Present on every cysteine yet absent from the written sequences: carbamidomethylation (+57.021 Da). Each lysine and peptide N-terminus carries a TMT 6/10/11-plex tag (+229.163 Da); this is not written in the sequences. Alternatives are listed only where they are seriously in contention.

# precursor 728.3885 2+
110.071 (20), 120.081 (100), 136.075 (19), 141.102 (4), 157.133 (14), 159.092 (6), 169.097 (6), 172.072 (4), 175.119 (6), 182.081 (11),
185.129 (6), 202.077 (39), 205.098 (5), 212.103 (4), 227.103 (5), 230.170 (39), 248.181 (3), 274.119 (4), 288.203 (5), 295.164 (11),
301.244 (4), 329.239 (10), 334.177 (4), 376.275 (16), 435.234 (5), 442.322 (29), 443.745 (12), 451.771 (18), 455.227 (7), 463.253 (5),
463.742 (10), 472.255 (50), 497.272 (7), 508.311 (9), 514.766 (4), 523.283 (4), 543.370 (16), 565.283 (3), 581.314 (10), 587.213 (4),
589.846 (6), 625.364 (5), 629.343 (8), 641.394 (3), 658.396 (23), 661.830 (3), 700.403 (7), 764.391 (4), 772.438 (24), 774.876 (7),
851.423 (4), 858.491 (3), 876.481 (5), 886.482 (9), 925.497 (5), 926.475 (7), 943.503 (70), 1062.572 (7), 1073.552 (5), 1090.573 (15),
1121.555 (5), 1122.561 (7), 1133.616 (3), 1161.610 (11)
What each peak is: 182.08 is y_1 +Y | 295.16 is y_2 +L | 329.24 is b_1 +V | 442.32 is b_2 +I | 543.37 is b_3 +T | 658.40 is b_4 +D | 772.44 is b_5 +N | 886.48 is b_6 +N | 943.50 is b_7 +G | 1090.57 is b_8 +F | 1161.61 is b_9 +A | 925.50 is b_7-H2O | 926.48 is b_7-NH3 | 1073.55 is b_8-NH3 | 301.24 is a_1 | 858.49 is a_6 | 1062.57 is a_8 | 1133.62 is a_9 | 157.13 is internal-AL-CO | 172.07 is internal-NG | 185.13 is internal-AL | 205.10 is internal-GF | 120.08 is immonium F | 136.08 is immonium Y | 230.17 is tag ion
Putative peptide: VITDNNGFALY (confidence 0.99)
Formula: C64[13C]4H103N14[15N]O20; Error: +1.1 ppm; Bonds covered: 10 of 10; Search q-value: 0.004; Precursor neutral mass: 1454.762 Da; Order not fixed by the main ion series: none

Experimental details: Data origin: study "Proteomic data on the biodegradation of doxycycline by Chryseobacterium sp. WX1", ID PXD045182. Sample source (organism): Chryseobacterium sp. P567. Conditions of this sample: strain: WX1; material: cells; time: 24 h; medium: doxycycline degradation medium. The digest was prepared with trypsin. The instrument in this experiment was Orbitrap Exploris 480; ions were fragmented by HCD.